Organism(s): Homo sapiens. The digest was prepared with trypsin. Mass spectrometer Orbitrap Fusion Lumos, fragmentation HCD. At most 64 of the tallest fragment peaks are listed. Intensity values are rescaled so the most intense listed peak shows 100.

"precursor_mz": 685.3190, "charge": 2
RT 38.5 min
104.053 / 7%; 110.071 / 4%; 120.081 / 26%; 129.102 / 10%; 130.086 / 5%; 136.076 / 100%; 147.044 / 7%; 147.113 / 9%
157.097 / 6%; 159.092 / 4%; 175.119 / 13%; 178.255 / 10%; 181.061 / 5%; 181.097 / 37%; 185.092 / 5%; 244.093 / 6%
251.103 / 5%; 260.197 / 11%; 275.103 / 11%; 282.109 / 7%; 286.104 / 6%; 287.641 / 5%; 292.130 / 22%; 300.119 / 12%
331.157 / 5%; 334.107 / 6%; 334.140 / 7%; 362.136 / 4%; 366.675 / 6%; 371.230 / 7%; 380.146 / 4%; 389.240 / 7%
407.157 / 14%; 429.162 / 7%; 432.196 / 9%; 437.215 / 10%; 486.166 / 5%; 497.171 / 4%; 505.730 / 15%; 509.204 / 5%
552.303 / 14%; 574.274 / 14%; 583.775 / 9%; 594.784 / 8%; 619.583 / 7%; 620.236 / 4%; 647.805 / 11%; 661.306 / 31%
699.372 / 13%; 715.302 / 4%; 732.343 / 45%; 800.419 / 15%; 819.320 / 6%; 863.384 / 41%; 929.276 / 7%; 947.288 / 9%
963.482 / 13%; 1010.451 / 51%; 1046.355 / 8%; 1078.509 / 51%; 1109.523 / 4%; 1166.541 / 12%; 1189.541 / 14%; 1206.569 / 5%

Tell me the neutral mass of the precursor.
That works out to 1368.623 Da: (m/z − 1.00728) × 2.

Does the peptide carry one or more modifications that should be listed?
Nope.

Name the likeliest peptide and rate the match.
YQDYTFYELK - high, 99%

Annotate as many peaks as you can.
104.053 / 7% [?]; 110.071 / 4% [?]; 120.081 / 26% [F immonium]; 129.102 / 10% [y1-18]; 130.086 / 5% [y1-17]; 136.076 / 100% [Y immonium]; 147.044 / 7% [?]; 147.113 / 9% [y1]
157.097 / 6% [?]; 159.092 / 4% [?]; 175.119 / 13% [?]; 178.255 / 10% [?]; 181.061 / 5% [?]; 181.097 / 37% [?]; 185.092 / 5% [?]; 244.093 / 6% [internal-QD]
251.103 / 5% [?]; 260.197 / 11% [y2]; 275.103 / 11% [b2-17]; 282.109 / 7% [?]; 286.104 / 6% [?]; 287.641 / 5% [?]; 292.130 / 22% [b2]; 300.119 / 12% [?]
331.157 / 5% [?]; 334.107 / 6% [?]; 334.140 / 7% [?]; 362.136 / 4% [internal-DYT-18]; 366.675 / 6% [?]; 371.230 / 7% [y3-18]; 380.146 / 4% [internal-DYT]; 389.240 / 7% [y3]
407.157 / 14% [b3]; 429.162 / 7% [?]; 432.196 / 9% [?]; 437.215 / 10% [?]; 486.166 / 5% [?]; 497.171 / 4% [?]; 505.730 / 15% [?]; 509.204 / 5% [?]
552.303 / 14% [y4]; 574.274 / 14% [?]; 583.775 / 9% [?]; 594.784 / 8% [y9-18^2+]; 619.583 / 7% [?]; 620.236 / 4% [?]; 647.805 / 11% [?]; 661.306 / 31% [?]
699.372 / 13% [y5]; 715.302 / 4% [?]; 732.343 / 45% [?]; 800.419 / 15% [y6]; 819.320 / 6% [?]; 863.384 / 41% [?]; 929.276 / 7% [?]; 947.288 / 9% [?]
963.482 / 13% [y7]; 1010.451 / 51% [?]; 1046.355 / 8% [?]; 1078.509 / 51% [y8]; 1109.523 / 4% [?]; 1166.541 / 12% [?]; 1189.541 / 14% [y9-17]; 1206.569 / 5% [y9]

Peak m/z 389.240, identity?
m/z 389.240 is due to y3, that is, the last 3 residues (ELK), charge 1+.